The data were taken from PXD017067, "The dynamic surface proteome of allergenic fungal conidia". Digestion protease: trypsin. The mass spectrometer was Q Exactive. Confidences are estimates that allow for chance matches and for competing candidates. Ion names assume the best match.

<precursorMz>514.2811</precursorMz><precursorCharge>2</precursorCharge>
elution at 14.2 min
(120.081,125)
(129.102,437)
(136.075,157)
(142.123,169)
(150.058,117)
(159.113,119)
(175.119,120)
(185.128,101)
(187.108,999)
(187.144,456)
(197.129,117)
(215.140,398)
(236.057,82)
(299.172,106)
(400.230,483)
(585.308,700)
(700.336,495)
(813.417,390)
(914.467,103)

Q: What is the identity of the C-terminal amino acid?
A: Arginine, written R.

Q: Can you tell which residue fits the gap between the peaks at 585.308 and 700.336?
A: Peak-to-peak difference 115.028; matches aspartate (D), residue mass 115.027.

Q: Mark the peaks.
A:
ion	m/z
y1	175.119
a2	187.144
b2-H2O	197.129
b2	215.140
y4	400.230
y6	585.308
y7	700.336
y8	813.417
y9	914.467

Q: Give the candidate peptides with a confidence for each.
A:
1. ITIDGQPAGR - 99%

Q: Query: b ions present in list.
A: b2.

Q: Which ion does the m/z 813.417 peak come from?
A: Ion: y8. m/z: 813.417. Corresponds to the last 8 residues (IDGQPAGR), charge 1+.

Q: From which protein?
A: Peptidyl-prolyl cis-trans isomerase (AFUA_3G07430, Q4WWX5, Aspergillus fumigatus), residues 9 to 18.